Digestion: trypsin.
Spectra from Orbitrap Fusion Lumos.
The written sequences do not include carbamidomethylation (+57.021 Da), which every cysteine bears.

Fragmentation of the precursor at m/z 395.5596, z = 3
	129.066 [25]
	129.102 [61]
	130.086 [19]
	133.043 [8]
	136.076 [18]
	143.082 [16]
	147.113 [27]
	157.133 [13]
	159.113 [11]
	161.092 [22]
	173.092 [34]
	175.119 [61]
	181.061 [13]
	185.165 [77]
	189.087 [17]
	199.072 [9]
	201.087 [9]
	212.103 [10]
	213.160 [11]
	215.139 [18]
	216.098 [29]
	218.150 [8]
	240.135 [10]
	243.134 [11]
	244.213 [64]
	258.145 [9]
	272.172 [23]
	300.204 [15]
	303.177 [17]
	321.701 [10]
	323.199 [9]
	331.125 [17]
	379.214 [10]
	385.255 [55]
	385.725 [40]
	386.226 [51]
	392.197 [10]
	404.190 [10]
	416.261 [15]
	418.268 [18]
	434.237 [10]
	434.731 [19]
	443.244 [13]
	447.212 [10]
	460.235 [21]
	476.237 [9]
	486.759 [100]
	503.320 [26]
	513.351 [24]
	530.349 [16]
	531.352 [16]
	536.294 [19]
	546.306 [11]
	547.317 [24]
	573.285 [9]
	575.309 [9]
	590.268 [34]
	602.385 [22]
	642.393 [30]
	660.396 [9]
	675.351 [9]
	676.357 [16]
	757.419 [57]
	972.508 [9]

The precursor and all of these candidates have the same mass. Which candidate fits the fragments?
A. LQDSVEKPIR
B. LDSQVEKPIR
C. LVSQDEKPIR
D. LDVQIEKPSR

Option C. Compare the matched b and y ions: 6 for A, 6 for B, 12 for C and 2 for D.

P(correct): 99%
Annotation: 175.12 (y1) | 385.26 (y3) | 513.35 (y4) | 642.39 (y5) | 321.70 (y5++) | 757.42 (y6) | 379.21 (y6++) | 443.24 (y7++) | 972.51 (y8) | 486.76 (y8++) | 536.29 (y9++) | 213.16 (b2) | 434.24 (y7-H2O++) | 434.73 (y7-NH3++) | 392.20 (b7-NH3++) | 185.17 (a2) | 331.13 (SQD internal)